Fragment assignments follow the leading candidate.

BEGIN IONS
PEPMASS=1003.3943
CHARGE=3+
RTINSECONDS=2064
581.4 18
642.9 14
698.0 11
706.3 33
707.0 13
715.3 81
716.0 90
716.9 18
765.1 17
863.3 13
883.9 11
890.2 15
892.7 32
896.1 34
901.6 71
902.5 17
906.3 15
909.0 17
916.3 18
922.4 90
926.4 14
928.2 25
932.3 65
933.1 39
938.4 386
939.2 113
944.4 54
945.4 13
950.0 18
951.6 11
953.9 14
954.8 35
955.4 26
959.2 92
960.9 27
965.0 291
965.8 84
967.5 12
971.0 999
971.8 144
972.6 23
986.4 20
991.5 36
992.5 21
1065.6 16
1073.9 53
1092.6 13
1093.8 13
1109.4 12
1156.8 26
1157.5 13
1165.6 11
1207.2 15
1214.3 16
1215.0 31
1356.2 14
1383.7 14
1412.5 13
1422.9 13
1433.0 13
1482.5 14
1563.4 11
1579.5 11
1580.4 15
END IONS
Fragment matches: 715.3 (y13++), 901.6 (y16++), 959.2 (y17++), 1073.9 (y19++), 960.9 (y25+++), 928.2 (y25-H3PO4+++), 922.4 (b16-H3PO4++), 971.0 (parent-H3PO4+++)
Peptide call: KGS(+79.97)LDS(+79.97)DNDDEKDPQHSSNATHHADK
Reliability: 0.90
Modified residues: phosphorylation on S3 and phosphorylation on S6 | Elemental formula: C113H176N38O55P2 | Theoretical neutral mass: 3007.1618 Da | Precursor error: -0.3 ppm | Matched intensity: 41% | From protein: Anion exchange protein (Slc4a4, E9Q8N8) | Protein positions: 1024-1049 | Protein's organism: Mus musculus | Measured neutral mass: 3007.161 Da

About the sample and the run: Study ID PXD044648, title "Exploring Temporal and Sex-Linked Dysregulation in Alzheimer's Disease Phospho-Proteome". The sample was prepared from Mus musculus. Recorded for this sample: material: hippocampus; time: 9 months of age; extract: TiO2-enriched phosphopeptides. The peptides result from digestion with trypsin. Instrument used: LTQ Orbitrap Elite. Fragmentation used: CID. The fragment scans are low resolution (about ±0.5 m/z).